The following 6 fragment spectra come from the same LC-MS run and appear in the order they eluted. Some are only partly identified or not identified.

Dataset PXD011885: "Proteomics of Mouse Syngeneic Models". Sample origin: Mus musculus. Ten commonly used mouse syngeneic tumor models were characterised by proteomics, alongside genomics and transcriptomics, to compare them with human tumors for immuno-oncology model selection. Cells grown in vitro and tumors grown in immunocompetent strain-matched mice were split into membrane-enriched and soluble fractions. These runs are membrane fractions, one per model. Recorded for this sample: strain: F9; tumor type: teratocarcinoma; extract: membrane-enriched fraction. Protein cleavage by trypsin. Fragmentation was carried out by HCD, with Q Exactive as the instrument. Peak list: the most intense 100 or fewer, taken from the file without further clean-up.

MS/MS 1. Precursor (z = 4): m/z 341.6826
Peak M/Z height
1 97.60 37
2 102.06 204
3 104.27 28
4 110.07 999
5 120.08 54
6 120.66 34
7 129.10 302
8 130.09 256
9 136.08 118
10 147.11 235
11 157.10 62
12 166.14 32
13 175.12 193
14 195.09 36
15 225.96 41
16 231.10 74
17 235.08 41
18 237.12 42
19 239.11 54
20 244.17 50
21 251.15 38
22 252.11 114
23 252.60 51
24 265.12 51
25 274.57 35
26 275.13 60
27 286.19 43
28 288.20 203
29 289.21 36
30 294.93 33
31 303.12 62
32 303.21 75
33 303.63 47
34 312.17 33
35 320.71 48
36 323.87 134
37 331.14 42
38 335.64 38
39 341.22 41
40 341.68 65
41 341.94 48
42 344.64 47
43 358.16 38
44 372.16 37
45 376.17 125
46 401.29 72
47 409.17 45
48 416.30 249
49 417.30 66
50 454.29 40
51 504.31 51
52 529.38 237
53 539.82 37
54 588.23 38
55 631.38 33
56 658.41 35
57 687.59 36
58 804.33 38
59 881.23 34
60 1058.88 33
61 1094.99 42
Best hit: THHNDTELIRK, probability 99%
Precursor error: +0.6 ppm
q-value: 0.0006
Observed mass: 1362.701 Da
Residues whose order the peaks leave open: T1-H2, N4-D5, T6-E7
Peak identities: 110.07 -> immonium H, 129.10 -> y1-H2O, 130.09 -> y1-NH3, 416.30 -> y3, 529.38 -> y4, 147.11 -> y1, 102.06 -> immonium E, 376.17 -> b3, 252.11 -> internal HN, 303.21 -> y2, 231.10 -> internal TE, 417.30 -> y3+i, 341.68 -> precursor(4+), 303.12 -> b5(2+), 275.13 -> internal HH, 239.11 -> b2, 320.71 -> y5-H2O(2+), 344.64 -> b6-H2O(2+), 303.63 -> b5(2+)+i, 409.17 -> b7-H2O(2+), 286.19 -> y2-NH3, 358.16 -> b3-H2O

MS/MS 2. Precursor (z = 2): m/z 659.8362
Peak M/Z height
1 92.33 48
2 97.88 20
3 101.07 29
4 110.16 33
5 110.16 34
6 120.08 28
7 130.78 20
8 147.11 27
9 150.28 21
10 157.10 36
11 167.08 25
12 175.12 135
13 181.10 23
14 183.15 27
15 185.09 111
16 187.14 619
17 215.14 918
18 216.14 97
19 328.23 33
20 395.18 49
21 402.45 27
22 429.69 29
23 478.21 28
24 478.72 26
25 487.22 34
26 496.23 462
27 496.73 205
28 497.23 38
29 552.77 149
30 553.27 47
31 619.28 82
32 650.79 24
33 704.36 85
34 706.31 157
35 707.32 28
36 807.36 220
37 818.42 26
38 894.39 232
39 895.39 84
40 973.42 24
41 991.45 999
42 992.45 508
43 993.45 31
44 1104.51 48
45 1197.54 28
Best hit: TLLPSTSGTGNDR, probability 99%
Precursor error: +4.1 ppm
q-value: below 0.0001
Observed mass: 1317.658 Da
Residues whose order the peaks leave open: T1-L2, G8-D12
Peak identities: 991.45 -> y10, 215.14 -> b2, 187.14 -> a2, 992.45 -> y10+i, 496.23 -> y10(2+), 894.39 -> y9, 807.36 -> y8, 496.73 -> y10(2+)+i, 706.31 -> y7, 552.77 -> y11(2+), 175.12 -> y1, 185.09 -> internal PS, 216.14 -> b2+i, 895.39 -> y9+i, 619.28 -> y6, 395.18 -> y8-H2O(2+), 553.27 -> y11(2+)+i, 497.23 -> y10(2+)+2i, 157.10 -> internal PS-CO, 487.22 -> y10-H2O(2+), 328.23 -> b3, 993.45 -> y10+2i, 707.32 -> y7+i, 167.08 -> internal PS-H2O

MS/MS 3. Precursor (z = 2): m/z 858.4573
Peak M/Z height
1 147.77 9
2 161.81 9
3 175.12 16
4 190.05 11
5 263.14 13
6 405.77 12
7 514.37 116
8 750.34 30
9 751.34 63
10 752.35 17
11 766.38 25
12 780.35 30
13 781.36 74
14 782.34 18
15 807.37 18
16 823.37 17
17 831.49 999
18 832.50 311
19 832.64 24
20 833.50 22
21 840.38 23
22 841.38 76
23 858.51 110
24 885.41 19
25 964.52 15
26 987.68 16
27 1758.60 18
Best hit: MARQDVSPFGNIPKR, probability 35%; KEIDQEAAVEVSQLR selected as M+1, probability 5%; anything else, probability 60%
The fragments do not clearly separate these candidates.
Observed mass: 1714.900 Da
Peak identities (top candidate): 831.49 -> y7, 832.50 -> y7+i, 833.50 -> y7+2i, 885.41 -> b8, 175.12 -> y1

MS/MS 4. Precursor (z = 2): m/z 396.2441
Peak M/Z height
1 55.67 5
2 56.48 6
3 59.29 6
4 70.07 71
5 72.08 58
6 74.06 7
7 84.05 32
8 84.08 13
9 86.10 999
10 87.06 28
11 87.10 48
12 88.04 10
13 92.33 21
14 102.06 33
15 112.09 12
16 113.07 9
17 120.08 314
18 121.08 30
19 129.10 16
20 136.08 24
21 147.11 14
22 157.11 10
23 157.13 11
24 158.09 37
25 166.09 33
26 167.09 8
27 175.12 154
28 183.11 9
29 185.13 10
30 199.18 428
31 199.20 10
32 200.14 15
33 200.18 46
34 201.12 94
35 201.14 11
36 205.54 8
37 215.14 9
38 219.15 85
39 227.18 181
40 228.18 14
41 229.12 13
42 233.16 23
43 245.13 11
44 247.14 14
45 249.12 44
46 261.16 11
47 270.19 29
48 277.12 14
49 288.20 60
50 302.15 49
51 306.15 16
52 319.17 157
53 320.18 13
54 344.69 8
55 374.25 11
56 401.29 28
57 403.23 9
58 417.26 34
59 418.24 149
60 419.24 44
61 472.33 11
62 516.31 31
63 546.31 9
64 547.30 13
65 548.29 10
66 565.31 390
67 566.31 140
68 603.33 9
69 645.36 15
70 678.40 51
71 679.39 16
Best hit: LLFVGSR, probability 99%
Precursor error: +4.4 ppm
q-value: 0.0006
Observed mass: 790.474 Da
Residues whose order the peaks leave open: G5-S6
Peak identities: 86.10 -> immonium L/I, 199.18 -> a2, 565.31 -> y5, 120.08 -> immonium F, 227.18 -> b2, 319.17 -> y3, 175.12 -> y1, 418.24 -> y4, 566.31 -> y5+i, 219.15 -> internal FV-CO, 72.08 -> immonium V, 678.40 -> y6, 302.15 -> y3-NH3, 87.10 -> immonium L/I+i, 200.18 -> a2+i, 419.24 -> y4+i, 158.09 -> y1-NH3, 121.08 -> immonium F+i, 233.16 -> internal LF-CO, 228.18 -> b2+i, 247.14 -> internal FV, 320.18 -> y3+i, 547.30 -> y5-H2O, 112.09 -> immonium R-NH3, 245.13 -> y2-NH3, 261.16 -> internal LF, 374.25 -> b3, 157.11 -> y1-H2O

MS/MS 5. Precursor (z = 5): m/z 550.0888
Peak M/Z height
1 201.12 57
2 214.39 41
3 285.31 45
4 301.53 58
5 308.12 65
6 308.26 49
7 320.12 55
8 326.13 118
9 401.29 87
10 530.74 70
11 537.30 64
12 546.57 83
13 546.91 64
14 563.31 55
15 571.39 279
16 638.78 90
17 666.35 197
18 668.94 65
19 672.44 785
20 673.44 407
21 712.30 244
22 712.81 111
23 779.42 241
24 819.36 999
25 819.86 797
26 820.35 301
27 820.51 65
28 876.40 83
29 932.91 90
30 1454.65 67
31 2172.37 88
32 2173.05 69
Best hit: GMHPNKEEHESFVDINPLTGIILR, probability 90%
Precursor error: +6.1 ppm
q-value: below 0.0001
Observed mass: 2745.408 Da
Residues whose order the peaks leave open: G1-H3, P4-H9, E10-S11, V13-D14, I15-N16, P17-L18, G20-I21, I22-R24
Peak identities: 819.36 -> b14(2+), 819.86 -> b14(2+)+i, 672.44 -> y6, 673.44 -> y6+i, 820.35 -> b14(2+)+2i, 571.39 -> y5, 712.30 -> b12(2+), 326.13 -> b3, 712.81 -> b12(2+)+i, 638.78 -> b11(2+), 932.91 -> b16(2+), 401.29 -> y3, 546.57 -> b14(3+), 530.74 -> b9(2+), 308.12 -> b3-H2O, 546.91 -> b14(3+)+i

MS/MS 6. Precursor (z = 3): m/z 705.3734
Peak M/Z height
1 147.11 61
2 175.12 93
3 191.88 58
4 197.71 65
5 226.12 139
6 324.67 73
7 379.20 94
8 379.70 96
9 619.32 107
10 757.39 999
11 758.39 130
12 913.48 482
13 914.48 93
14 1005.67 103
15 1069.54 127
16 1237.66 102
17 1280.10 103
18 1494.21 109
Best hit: QSVFGASSLPAGVGVPEQLDR, probability 60%; anything else, probability 40%
Observed mass: 2113.098 Da
Peak identities: 757.39 -> y6, 913.48 -> y8, 226.12 -> internal PAG, 758.39 -> y6+i, 619.32 -> y12(2+), 1237.66 -> y12, 379.20 -> y6(2+), 914.48 -> y8+i, 175.12 -> y1